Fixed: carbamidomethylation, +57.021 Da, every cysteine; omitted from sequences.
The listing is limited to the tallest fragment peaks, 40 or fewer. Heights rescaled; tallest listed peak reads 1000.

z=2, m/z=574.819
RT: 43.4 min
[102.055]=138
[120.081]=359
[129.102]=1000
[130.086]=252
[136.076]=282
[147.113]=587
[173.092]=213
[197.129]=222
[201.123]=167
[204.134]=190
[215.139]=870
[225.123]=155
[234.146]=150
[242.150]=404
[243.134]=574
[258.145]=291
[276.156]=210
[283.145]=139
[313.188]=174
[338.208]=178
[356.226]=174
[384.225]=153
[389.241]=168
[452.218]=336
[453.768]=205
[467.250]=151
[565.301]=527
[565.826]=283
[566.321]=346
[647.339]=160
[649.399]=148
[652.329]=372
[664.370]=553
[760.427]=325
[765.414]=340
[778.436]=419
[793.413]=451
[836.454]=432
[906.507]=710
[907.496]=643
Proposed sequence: QLAAISDFVGK (almost certain, 98%)
Elemental formula: C52H85N13O16; Share of listed intensity explained: 43%; Backbone bonds with an ion: 7 of 10; Cleavage: one end was not made by the enzyme
Peak labels:
  120.08 Imm-F
  129.10 y1-H2O
  130.09 y1-NH3
  147.11 y1
  204.13 y2
  225.12 b2-NH3
  242.15 b2
  313.19 b3
  356.23 a4
  384.23 b4
  565.30 y5
  652.33 y6
  765.41 y7
  836.45 y8
  907.50 y9

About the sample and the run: Experimental condition: run type: standard; material: synthetic tryptic peptide pool. Mass spectrometer Orbitrap Fusion ETD, fragmentation HCD. Material: synthetic peptides.